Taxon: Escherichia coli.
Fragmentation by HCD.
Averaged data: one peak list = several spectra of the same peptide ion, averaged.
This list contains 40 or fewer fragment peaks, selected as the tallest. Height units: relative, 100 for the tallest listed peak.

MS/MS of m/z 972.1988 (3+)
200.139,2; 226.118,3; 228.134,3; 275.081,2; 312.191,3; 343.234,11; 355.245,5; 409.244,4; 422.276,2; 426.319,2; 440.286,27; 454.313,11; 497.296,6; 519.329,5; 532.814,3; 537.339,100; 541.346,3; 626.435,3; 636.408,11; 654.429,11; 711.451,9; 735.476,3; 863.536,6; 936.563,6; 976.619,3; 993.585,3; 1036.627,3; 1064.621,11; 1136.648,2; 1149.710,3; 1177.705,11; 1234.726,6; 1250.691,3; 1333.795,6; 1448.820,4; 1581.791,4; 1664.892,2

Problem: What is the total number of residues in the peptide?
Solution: Residue count: 28.

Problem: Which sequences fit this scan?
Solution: RVVVSLGPQGALGVDSENC(+57.02)IQVVPPPVK (confidence 99%)

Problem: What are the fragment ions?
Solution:
| m/z | ion |
|---|---|
| 537.34 | y5 |
| 440.29 | y4 |
| 636.41 | y6 |
| 1064.62 | b11 |
| 654.43 | b6 |
| 454.31 | b4 |
| 1177.71 | b12 |
| 343.23 | y3 |
| 711.45 | b7 |
| 1333.80 | b14 |
| 497.30 | b10(2+) |
| 936.56 | b9 |
| 863.54 | y8 |
| 1234.73 | b13 |
| 355.25 | b3 |
| 1448.82 | b15 |
| 1581.79 | y14 |
| 976.62 | y9 |
| 541.35 | b5 |
| 1149.71 | a12 |
| 1250.69 | y11 |
| 1036.63 | a11 |
| 993.59 | b10 |
| 532.81 | b11(2+) |
| 226.12 | int. PQ |
| 735.48 | y7 |
| 626.44 | a6 |
| 228.13 | int. QV |
| 1664.89 | b17 |
| 275.08 | int. NC(+57.02) |
| 426.32 | a4 |
| 1136.65 | y10 |
| 422.28 | y4-H2O |
| 200.14 | int. QV-CO |

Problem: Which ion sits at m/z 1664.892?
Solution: The peak at m/z 1664.892 is assigned to b17, which represents the first 17 residues (RVVVSLGPQGALGVDSE), charge 1+.

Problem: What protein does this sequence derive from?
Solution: ATP-dependent 6-phosphofructokinase isozyme 2 (pfkB, P06999), residues 220 to 247.

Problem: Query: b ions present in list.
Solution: b3, b4, b5, b6, b7, b9, b10, b11, b12, b13, b14, b15 and b17.